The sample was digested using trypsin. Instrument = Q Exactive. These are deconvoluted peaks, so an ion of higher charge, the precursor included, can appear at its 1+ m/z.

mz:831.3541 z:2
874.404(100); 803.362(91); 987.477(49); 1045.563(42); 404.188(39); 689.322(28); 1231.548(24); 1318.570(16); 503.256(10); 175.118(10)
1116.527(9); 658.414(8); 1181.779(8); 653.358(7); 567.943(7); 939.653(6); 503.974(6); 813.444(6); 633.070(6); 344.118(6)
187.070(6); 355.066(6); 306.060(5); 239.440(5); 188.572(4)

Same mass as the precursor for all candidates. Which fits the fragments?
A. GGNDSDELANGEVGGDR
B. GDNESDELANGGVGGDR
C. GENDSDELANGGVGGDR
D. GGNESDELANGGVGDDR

A.

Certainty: 99%
Fragment annotation: y9 (874.40), y8 (803.36), y10 (987.48), y4 (404.19), y7 (689.32), y12 (1231.55), y13 (1318.57), y5 (503.26), y1 (175.12), y11 (1116.53), b4 (344.12), int. GE (187.07)